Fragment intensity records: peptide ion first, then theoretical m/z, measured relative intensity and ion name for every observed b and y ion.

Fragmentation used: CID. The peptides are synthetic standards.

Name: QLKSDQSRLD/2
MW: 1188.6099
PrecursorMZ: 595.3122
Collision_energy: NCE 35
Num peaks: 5
474.741 50 y8++
528.793 100 b9++
618.321 50 y5+
820.380 75 y7+
948.474 25 y8+

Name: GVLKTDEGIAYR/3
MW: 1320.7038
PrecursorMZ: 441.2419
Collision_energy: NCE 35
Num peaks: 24
157.097 6 b2+
175.119 2 y1+
205.113 3 y3++
261.655 8 y4++
270.181 2 b3+
290.166 8 y5++
338.182 19 y2+
354.687 2 y6++
372.200 5 b7++
398.276 4 b4+
400.711 9 b8++
409.219 100 y3+
412.201 1 y7++
457.253 41 b9++
492.772 12 b10++
522.303 6 y4+
526.772 8 y9++
574.303 14 b11++
579.325 6 y5+
583.314 57 y10++
614.351 2 b6+
743.393 8 b7+
800.415 36 b8+
913.499 3 b9+

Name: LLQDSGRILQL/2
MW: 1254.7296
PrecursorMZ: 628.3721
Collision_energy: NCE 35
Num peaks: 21
227.175 2 b2+
260.160 5 y2+
355.234 6 b3+
373.245 4 y3+
385.711 1 b7++
442.253 4 b8++
470.261 3 b4+
498.795 11 b9++
515.288 22 y9++
557.293 9 b5+
562.825 100 b10++
571.830 15 y10++
614.314 6 b6+
699.451 8 y6+
770.416 5 b7+
786.483 5 y7+
883.500 10 b8+
901.510 7 y8+
996.584 29 b9+
1029.569 6 y9+
1124.642 3 b10+

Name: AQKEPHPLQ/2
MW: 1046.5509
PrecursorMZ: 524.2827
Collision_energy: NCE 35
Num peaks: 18
200.103 25 b2+
277.650 1 b5++
328.198 14 b3+
346.180 6 b6++
357.213 81 y3+
394.706 1 b7++
424.735 57 y7++
451.248 68 b8++
457.241 53 b4+
488.764 4 y8++
494.272 15 y4+
554.293 2 b5+
591.325 88 y5+
691.352 100 b6+
720.367 11 y6+
788.405 3 b7+
848.462 50 y7+
901.489 37 b8+

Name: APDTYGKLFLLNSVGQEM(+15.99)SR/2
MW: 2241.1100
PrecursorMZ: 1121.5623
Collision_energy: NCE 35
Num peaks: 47
385.172 5 b4+
409.186 8 y3+
538.229 12 y4+
548.235 8 b5+
568.772 3 y10++
605.257 6 b6+
610.340 3 b11++
625.314 2 y11++
666.288 11 y5+
667.361 3 b12++
698.848 3 y12++
710.877 6 b13++
723.309 68 y6+
733.352 38 b7+
755.390 2 y13++
760.411 5 b14++
819.438 11 y14++
822.377 24 y7+
846.436 53 b8+
847.948 23 y15++
852.951 2 b16++
909.409 52 y8+
917.473 2 b17++
929.480 12 y16++
980.004 100 y17++
990.990 6 b18++
993.504 58 b9+
1023.452 91 y9+
1034.506 5 b19++
1037.517 77 y18++
1086.044 23 y19++
1106.588 65 b10+
1136.536 53 y10+
1219.672 62 b11+
1249.620 59 y11+
1333.715 55 b12+
1396.689 73 y12+
1420.747 14 b13+
1509.773 56 y13+
1519.816 35 b14+
1576.837 11 b15+
1637.868 5 y14+
1694.889 14 y15+
1704.896 11 b16+
1833.938 5 b17+
1857.953 2 y16+
1980.974 3 b18+

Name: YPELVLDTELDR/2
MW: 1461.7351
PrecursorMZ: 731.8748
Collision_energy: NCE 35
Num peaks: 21
261.123 7 b2+
290.146 2 y2+
390.166 14 b3+
403.230 6 y3+
503.250 14 b4+
532.273 6 y4+
602.318 24 b5+
633.320 31 y5+
650.343 51 y11++
715.403 15 b6+
748.347 47 y6+
830.429 13 b7+
861.431 100 y7+
931.477 1 b8+
960.500 62 y8+
1060.520 3 b9+
1073.584 26 y9+
1173.604 1 b10+
1202.626 19 y10+
1288.631 4 b11+
1299.679 2 y11+

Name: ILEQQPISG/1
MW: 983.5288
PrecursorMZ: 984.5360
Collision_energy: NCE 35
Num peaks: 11
356.218 3 b3+
373.208 9 y4+
484.277 7 b4+
501.267 13 y5+
612.335 100 b5+
629.325 11 y6+
709.388 6 b6+
758.368 6 y7+
822.472 59 b7+
871.452 2 y8+
909.504 77 b8+

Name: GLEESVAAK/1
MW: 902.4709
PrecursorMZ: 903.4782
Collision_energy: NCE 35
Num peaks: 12
289.187 59 y3+
300.155 14 b3+
388.255 44 y4+
429.198 38 b4+
475.287 95 y5+
516.230 23 b5+
604.330 100 y6+
615.298 31 b6+
686.336 54 b7+
733.373 41 y7+
757.373 52 b8+
846.457 5 y8+

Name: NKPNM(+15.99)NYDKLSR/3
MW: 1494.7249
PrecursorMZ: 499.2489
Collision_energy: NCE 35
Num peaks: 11
175.119 4 y1+
243.145 4 b2+
252.169 3 y4++
375.235 4 y3+
454.241 3 b4+
503.330 1 y4+
521.753 1 y8++
578.774 3 y9++
601.276 3 b5+
618.357 12 y5+
627.301 100 y10++

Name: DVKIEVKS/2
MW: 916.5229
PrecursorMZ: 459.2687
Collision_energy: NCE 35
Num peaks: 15
215.103 8 b2+
228.644 13 b4++
234.145 6 y2+
333.213 25 y3+
342.700 3 b6++
343.198 12 b3+
352.221 30 y6++
401.755 100 y7++
406.747 10 b7++
462.256 1 y4+
575.340 29 y5+
585.324 32 b5+
684.393 43 b6+
703.435 24 y6+
812.488 6 b7+

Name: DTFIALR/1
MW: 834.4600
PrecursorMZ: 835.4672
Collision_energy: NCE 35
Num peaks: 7
359.240 2 y3+
364.150 4 b3+
477.234 4 b4+
548.271 8 b5+
619.393 3 y5+
661.356 2 b6+
720.440 100 y6+